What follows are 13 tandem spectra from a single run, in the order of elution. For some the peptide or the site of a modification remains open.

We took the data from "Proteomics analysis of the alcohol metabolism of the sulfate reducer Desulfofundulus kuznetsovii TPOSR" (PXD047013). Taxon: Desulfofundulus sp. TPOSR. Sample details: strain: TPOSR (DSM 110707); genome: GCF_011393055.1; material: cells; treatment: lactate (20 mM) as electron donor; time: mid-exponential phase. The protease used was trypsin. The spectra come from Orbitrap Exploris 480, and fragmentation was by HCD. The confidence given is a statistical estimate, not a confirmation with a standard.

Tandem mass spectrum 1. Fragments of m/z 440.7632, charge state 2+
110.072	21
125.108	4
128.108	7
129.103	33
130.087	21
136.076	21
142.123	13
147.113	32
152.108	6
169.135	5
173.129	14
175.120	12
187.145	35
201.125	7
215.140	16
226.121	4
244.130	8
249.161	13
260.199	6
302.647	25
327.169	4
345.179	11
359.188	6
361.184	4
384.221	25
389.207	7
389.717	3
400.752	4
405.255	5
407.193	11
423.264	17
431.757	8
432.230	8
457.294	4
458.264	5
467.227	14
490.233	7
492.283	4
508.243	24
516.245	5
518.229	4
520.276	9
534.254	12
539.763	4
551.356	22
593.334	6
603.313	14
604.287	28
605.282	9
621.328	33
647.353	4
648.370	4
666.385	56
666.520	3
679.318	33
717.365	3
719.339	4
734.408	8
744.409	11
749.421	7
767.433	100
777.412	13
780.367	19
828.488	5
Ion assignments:
147.113  y1
260.199  y2
423.264  y3
551.356  y4
666.385  y5
767.433  y6
384.221  y6^2
215.140  b2
458.264  b4
621.328  b5
734.408  b6
129.103  y1-H2O
130.087  y1-NH3
405.255  y3-H2O
648.370  y5-H2O
749.421  y6-H2O
603.313  b5-H2O
187.145  a2
593.334  a5
431.757  precursor-H2O^2
244.130  int(DK)
327.169  int(TDK-H2O)
345.179  int(TDK)
407.193  int(DKY)
508.243  int(TDKY)
520.276  int(DKYI)
136.076  immonium Y
Proposed peptides:
* LTDKYIK (prob. 0.95)
Calculated monoisotopic mass: 879.5066 Da

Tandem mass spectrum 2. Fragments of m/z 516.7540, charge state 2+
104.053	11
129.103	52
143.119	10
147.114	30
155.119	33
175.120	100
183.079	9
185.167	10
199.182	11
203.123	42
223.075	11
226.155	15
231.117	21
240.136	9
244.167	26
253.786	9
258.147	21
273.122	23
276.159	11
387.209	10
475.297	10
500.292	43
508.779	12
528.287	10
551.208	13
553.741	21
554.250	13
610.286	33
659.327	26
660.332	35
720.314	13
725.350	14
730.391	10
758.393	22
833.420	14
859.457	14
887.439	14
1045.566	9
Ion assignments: no assignments
Proposed peptides: no reliable match

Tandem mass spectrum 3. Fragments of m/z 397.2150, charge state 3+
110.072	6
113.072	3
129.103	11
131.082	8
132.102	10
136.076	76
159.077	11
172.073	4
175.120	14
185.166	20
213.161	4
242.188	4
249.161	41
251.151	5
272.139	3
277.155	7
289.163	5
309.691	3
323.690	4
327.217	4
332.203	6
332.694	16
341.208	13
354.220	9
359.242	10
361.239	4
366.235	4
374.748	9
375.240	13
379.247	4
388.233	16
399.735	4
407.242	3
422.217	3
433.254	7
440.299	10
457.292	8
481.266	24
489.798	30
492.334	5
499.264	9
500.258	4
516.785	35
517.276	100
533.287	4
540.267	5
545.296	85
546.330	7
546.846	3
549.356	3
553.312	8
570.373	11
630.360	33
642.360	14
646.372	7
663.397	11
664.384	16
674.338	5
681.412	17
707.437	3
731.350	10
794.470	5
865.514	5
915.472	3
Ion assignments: no assignments
Proposed peptides: unknown

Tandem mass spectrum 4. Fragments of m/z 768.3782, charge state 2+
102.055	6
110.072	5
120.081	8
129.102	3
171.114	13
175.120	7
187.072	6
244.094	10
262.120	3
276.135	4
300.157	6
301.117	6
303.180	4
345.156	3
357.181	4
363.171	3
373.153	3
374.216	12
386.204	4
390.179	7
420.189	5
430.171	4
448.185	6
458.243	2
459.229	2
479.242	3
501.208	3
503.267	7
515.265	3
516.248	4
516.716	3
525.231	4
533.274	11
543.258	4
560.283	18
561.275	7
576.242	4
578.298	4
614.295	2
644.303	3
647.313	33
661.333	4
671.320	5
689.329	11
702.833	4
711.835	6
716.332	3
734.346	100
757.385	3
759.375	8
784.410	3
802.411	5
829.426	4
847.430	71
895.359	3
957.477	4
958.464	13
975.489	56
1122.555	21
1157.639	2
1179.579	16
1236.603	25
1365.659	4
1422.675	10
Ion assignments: no assignments
Proposed peptides: unidentified

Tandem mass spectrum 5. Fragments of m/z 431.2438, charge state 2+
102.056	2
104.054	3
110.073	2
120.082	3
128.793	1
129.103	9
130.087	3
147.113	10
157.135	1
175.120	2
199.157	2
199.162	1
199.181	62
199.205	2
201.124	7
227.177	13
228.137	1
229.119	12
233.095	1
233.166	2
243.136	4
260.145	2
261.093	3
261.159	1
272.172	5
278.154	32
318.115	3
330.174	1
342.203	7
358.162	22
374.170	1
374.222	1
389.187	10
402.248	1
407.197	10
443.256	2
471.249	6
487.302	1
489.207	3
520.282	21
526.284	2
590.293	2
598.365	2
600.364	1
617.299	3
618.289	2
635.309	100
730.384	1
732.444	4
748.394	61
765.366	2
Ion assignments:
147.113  y1
278.154  y2
407.197  y3
520.282  y4
635.309  y5
748.394  y6
227.177  b2
342.203  b3
129.103  y1-H2O
130.087  y1-NH3
260.145  y2-H2O
389.187  y3-H2O
617.299  y5-H2O
618.289  y5-NH3
730.384  y6-H2O
199.181  a2
201.124  int(LD-CO)
229.119  int(LD)
233.095  int(EM-CO)
243.136  int(LE)
261.093  int(EM)
358.162  int(DLE)
471.249  int(LDLE)
489.207  int(DLEM)
102.056  immonium E
104.054  immonium M
Proposed peptides:
* LLDLEMK (prob. 0.95)
Calculated monoisotopic mass: 860.4677 Da

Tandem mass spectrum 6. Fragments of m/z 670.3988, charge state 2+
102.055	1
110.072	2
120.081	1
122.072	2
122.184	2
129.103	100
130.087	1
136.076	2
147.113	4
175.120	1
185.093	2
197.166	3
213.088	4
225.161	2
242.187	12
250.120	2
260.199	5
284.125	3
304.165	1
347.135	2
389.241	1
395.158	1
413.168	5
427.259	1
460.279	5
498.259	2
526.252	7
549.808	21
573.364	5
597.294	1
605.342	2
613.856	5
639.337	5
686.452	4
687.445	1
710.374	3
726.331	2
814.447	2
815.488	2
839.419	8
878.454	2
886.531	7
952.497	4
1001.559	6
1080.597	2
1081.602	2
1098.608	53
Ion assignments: no assignments
Proposed peptides: no reliable match

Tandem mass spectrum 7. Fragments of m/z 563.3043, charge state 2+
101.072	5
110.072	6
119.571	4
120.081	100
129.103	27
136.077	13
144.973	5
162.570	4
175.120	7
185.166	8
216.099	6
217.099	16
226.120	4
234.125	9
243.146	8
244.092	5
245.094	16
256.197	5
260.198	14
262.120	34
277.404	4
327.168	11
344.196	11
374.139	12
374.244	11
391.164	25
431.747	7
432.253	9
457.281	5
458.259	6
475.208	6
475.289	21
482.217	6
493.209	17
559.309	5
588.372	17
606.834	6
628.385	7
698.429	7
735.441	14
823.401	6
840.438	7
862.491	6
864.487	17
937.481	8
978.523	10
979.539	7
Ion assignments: no assignments
Proposed peptides: none found

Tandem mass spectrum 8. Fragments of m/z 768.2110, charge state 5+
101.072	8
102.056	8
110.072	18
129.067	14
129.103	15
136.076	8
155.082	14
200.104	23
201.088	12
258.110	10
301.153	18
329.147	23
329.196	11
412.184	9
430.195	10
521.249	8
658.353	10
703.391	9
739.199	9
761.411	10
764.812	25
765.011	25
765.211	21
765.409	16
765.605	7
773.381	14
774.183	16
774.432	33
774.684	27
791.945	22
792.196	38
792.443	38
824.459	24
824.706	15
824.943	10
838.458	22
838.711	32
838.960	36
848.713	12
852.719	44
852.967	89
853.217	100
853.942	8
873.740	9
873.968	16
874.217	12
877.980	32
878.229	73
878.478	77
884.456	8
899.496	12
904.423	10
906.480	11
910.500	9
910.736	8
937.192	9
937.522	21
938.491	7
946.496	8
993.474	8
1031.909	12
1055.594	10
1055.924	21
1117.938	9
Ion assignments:
329.196  y3
658.353  y6
773.381  y7
904.423  y8
521.249  y9^2
824.459  y15^2
899.496  y25^3
937.192  y26^3
1031.909  y29^3
1055.594  y30^3
129.067  b2
200.104  b3
329.147  b4
430.195  b5
838.458  b26^3
412.184  b5-H2O
101.072  a2
301.153  a4
764.812  precursor-NH3^5
258.110  int(GAE)
102.056  immonium E
110.072  immonium H
765.011  precursor-NH3^5 iso1
765.211  precursor-NH3^5 iso2
765.409  precursor-NH3^5 iso3
937.522  y26^3 iso1
1055.924  y30^3 iso1
Proposed peptides:
* AGAETGGEAGNLIATLPARGPERPLLLVAHMDTVEPGR (prob. 0.90)
Calculated monoisotopic mass: 3836.0003 Da

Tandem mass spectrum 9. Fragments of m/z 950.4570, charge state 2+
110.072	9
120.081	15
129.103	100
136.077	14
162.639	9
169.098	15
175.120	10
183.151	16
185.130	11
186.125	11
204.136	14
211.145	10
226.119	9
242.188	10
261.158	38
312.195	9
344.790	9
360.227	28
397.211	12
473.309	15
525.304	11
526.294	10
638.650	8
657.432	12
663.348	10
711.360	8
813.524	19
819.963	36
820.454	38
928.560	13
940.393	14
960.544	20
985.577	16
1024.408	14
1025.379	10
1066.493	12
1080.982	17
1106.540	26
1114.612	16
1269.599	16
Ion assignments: no assignments
Proposed peptides: no confident match

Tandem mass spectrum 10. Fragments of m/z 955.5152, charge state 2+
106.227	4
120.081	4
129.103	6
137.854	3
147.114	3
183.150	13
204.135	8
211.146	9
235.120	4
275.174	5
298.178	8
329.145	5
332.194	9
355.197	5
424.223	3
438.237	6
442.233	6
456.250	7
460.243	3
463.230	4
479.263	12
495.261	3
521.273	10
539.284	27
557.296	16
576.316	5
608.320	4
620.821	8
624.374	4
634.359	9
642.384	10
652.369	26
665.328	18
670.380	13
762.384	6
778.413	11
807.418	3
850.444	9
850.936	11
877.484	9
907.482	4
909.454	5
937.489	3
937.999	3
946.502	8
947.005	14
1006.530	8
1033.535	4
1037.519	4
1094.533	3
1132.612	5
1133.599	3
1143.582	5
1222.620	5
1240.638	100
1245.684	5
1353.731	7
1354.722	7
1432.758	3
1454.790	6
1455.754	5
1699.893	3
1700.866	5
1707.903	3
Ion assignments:
147.114  y1
275.174  y2
1240.638  y9
620.821  y9^2
1353.731  y10
557.296  b5
670.380  b6
129.103  y1-H2O
1222.620  y9-H2O
539.284  b5-H2O
652.369  b6-H2O
642.384  a6
946.502  precursor-H2O^2
947.005  precursor-NH3^2
Proposed peptides:
* KEVAELMHEK[+42.0106]ERLQK (prob. 0.25)
* another sequence or form (prob. 0.75)

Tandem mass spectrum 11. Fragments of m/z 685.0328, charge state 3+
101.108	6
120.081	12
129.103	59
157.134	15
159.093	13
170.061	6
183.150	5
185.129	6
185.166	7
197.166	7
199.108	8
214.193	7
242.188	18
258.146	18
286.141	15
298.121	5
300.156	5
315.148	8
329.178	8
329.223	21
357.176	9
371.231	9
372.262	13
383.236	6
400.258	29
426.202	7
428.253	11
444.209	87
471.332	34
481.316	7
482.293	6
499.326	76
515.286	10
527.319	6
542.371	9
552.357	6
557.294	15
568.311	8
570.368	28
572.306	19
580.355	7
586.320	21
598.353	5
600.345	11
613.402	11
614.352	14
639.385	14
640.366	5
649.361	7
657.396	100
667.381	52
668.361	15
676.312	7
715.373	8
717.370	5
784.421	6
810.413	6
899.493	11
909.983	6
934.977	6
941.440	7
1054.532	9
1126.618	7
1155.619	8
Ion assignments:
600.345  y5
715.373  y6
899.493  y8
1126.618  y10
784.421  y14^2
934.977  y16^2
185.129  b2
300.156  b3
157.134  a2
101.108  immonium K
159.093  immonium W
Proposed peptides:
* ALDWEAQINLAIDPEKAR (prob. 0.85)
* another sequence or form (prob. 0.15)
Calculated monoisotopic mass: 2052.0640 Da

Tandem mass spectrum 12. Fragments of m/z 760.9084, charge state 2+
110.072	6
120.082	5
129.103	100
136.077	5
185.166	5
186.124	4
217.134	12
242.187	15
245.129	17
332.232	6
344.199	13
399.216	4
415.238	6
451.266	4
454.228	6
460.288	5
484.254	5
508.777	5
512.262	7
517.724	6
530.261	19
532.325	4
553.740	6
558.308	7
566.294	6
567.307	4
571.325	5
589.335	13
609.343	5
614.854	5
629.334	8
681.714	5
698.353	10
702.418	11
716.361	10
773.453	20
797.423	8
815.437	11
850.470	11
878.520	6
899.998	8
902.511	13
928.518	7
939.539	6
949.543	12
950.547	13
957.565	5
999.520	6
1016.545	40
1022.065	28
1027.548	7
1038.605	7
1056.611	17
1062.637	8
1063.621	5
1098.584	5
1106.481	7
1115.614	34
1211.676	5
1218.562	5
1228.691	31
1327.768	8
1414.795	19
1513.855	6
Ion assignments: no assignments
Proposed peptides: no confident match

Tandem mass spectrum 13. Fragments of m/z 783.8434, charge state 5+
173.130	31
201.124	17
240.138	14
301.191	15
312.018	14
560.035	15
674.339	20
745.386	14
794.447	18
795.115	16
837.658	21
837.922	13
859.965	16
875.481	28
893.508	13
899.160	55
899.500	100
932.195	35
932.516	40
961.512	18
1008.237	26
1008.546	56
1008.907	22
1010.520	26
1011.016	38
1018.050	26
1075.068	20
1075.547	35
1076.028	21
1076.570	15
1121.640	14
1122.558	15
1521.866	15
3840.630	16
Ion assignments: no assignments
Proposed peptides: unknown